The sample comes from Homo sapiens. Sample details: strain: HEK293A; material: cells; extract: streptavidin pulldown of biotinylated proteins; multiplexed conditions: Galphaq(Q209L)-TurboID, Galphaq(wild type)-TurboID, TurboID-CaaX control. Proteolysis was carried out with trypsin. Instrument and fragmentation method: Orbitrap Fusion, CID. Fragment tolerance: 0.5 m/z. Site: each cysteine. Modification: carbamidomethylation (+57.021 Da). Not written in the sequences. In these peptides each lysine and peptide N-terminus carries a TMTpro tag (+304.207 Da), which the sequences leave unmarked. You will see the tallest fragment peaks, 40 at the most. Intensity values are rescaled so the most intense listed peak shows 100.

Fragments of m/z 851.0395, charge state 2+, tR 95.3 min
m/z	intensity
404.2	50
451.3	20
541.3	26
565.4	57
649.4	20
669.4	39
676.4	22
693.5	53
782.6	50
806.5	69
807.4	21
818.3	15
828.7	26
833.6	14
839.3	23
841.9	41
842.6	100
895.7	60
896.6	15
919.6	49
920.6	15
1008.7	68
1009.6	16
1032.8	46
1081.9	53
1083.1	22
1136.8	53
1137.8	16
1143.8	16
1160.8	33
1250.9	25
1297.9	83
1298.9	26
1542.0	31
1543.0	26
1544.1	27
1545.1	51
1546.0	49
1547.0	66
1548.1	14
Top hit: VHQLLLQNK [99%]
Formula: C65[13C]14H135N17[15N]4O19
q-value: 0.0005
Observed mass: 1700.064 Da
Residues the ladder does not order: none
Fragment annotation:
mz,ion
404.2,b1
451.3,y1
541.3,b2
565.4,y2
649.4,y8++
669.4,b3
676.4,y3-NH3
693.5,y3
782.6,b4
806.5,y4
807.4,y4 isotope
841.9,p-H2O++
895.7,b5
896.6,b5 isotope
919.6,y5
920.6,y5 isotope
1008.7,b6
1009.6,b6 isotope
1032.8,y6
1136.8,b7
1137.8,b7 isotope
1143.8,y7-NH3
1160.8,y7
1250.9,b8
1297.9,y8
1298.9,y8 isotope